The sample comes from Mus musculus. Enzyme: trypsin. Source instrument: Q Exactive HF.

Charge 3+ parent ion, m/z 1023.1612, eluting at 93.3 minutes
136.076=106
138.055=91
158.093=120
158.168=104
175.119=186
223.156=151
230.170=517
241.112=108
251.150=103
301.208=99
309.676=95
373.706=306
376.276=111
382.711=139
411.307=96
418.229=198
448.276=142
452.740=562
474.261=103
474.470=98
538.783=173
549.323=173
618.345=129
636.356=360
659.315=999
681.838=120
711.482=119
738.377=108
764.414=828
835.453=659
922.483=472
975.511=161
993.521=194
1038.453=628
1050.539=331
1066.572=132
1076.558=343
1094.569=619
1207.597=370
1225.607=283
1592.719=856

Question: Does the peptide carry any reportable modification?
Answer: Yes, the peptide has a TMT 6/10/11-plex tag on the N-terminus.

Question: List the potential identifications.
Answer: [TMT6plex]-AFTSQASATMHLPATIGDYTDFYSSR
Match confidence: confident
Other contenders: n/a

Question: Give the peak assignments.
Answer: 659.315: y5 | 1592.719: y14 | 764.414: b5 | 835.453: b6 | 1038.453: y8 | 1094.569: b9 | 230.170: whole tag | 922.483: b7 | 1207.597: b10-18 | 636.356: b4 | 1076.558: b9-18 | 1225.607: b10 | 993.521: b8 | 175.119: y1 | 549.323: b3 | 975.511: b8-18 | 223.156: int. HL-28 | 448.276: b2 | 1066.572: a9 | 618.345: b4-18 | 158.093: y1-17 | 681.838: b11^2+ | 738.377: b12^2+ | 136.076: imm. Y | 251.150: int. HL | 301.208: b1

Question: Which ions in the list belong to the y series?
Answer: y1, y5, y8 and y14.

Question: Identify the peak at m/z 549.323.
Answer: The peak at m/z 549.323 is b3: the first 3 residues (AFT), charge 1+.

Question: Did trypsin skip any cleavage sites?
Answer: Zero.

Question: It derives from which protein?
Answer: Fumarylacetoacetase (Fah, P35505), residues 106 to 131.